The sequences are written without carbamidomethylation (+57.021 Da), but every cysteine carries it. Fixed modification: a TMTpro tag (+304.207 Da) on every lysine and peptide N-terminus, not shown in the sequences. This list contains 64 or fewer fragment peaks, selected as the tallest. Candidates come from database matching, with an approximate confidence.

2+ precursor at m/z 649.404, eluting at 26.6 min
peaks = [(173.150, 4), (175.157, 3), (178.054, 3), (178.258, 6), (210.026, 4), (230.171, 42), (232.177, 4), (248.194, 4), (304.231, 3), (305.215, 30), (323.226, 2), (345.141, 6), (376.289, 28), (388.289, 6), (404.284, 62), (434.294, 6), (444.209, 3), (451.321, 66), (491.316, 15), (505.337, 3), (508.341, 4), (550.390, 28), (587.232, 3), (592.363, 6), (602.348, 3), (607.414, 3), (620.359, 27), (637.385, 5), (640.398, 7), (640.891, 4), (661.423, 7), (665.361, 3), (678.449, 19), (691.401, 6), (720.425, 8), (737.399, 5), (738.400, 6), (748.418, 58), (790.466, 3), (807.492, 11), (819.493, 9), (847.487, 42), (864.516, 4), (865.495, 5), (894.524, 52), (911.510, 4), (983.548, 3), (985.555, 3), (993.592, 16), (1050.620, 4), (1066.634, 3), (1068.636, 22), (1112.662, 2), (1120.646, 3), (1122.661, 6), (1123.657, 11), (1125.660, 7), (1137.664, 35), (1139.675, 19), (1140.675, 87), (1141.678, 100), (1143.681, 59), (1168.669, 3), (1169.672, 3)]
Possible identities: {"VTDAVGK": "75%"}
Neutral mass: 1296.793 Da
Annotation: [(451.321, "y_1"), (404.284, "b_1"), (894.524, "y_6"), (847.487, "b_6"), (305.215, "cleaved tag"), (376.289, "a_1"), (620.359, "b_3"), (678.449, "y_4"), (491.316, "y_2-NH3"), (819.493, "a_6"), (661.423, "y_4-NH3"), (640.398, "prec-H2O++"), (434.294, "y_1-NH3"), (592.363, "a_3"), (691.401, "b_4"), (640.891, "prec-NH3++"), (508.341, "y_2"), (602.348, "b_3-H2O"), (607.414, "y_3"), (790.466, "b_5"), (505.337, "b_2")]

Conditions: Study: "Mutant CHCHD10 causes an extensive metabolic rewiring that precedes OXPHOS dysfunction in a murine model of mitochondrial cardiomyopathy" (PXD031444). The material is from Mus musculus. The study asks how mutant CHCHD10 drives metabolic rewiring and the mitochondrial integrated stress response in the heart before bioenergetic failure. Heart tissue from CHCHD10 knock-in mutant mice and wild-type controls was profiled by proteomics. Experimental condition: material: heart. The proteins underwent trypsin digestion. Spectra were recorded on Orbitrap Fusion Lumos using HCD fragmentation.